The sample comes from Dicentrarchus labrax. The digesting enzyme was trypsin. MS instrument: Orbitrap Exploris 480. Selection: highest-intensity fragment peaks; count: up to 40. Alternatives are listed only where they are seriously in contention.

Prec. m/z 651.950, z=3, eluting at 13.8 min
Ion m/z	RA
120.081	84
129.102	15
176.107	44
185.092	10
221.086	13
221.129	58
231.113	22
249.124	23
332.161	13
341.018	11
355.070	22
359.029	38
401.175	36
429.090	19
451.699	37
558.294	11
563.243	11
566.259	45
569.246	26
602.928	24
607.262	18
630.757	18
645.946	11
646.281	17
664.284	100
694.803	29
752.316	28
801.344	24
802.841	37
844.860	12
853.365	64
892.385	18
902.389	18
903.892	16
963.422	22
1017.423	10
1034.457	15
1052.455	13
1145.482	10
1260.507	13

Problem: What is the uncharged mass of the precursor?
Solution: The m/z less the proton mass (1.00728), all multiplied by 3, is 1952.828 Da.

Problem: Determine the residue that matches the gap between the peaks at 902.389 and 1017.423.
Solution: A residue mass of 115.027, that of aspartate (D), matches the observed gap of 115.034.

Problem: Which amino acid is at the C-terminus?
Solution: Arginine, i.e. R.

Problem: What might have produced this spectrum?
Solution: FTTTDKDQDTHGSNC(cam)AR
Posterior probability: 0.99
Other contenders: none

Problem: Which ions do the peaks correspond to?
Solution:
120.081 → imm(F)
221.129 → a2
231.113 → b2-H2O
249.124 → b2
332.161 → b3-H2O
401.175 → y7²⁺
451.699 → y8²⁺
569.246 → y15³⁺
602.928 → y16³⁺
607.262 → y5
630.757 → y11²⁺
645.946 → prec-H2O³⁺
646.281 → prec-NH3³⁺
664.284 → y6
694.803 → y12²⁺
752.316 → y13²⁺
801.344 → y7
802.841 → y14²⁺
853.365 → y15²⁺
902.389 → y8
903.892 → y16²⁺
1017.423 → y9
1052.455 → b9
1145.482 → y10
1260.507 → y11